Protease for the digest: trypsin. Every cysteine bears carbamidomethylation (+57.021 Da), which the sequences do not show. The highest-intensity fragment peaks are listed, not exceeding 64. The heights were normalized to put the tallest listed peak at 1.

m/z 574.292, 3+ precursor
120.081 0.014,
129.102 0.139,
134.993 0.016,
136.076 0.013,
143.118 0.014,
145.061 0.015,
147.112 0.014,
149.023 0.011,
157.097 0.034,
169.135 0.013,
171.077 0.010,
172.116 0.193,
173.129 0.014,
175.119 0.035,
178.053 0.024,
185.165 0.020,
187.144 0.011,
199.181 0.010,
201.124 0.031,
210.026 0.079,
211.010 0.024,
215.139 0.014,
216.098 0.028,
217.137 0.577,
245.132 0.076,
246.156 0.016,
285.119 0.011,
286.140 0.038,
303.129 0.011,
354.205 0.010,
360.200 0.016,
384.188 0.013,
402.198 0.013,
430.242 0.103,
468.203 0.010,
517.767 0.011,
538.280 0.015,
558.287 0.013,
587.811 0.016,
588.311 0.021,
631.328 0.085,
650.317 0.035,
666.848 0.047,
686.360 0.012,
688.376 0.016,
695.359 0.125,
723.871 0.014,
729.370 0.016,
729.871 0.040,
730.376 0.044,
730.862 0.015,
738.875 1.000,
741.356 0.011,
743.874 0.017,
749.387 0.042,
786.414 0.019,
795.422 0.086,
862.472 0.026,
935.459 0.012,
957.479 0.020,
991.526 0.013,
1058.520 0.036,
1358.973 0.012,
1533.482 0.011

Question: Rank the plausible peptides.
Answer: {"MISGASVTDLTRENAR": 0.99}

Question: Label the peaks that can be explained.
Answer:
175.12: y1 +R
246.16: y2 +A
360.20: y3 +N
430.24: y7 2+
538.28: y9 2+ +TD
587.81: y10 2+ +V
631.33: y11 2+ +S
666.85: y12 2+ +A
695.36: y13 2+ +G
738.88: y14 2+ +S
795.42: y15 2+ +I
245.13: b2 +MI
686.36: y13-H2O 2+
729.87: y14-H2O 2+
786.41: y15-H2O 2+
957.48: b10-H2O
1058.52: b11-H2O
217.14: a2
145.06: internal SG
173.13: internal IS-CO
187.14: internal LT-CO
201.12: internal IS
215.14: internal LT
216.10: internal SGA
303.13: internal SGAS
588.31: y10 2+ iso1
730.38: y14-H2O 2+ iso1

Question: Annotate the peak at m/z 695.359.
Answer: m/z 695.359 is assigned as y13 2+, that is, the last 13 residues (GASVTDLTRENAR), charge 2+.

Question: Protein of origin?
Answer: DNA repair protein RecN (recN, A0A6A8FCN5), residues 534 to 549; it is shared, with other genes numbering 6.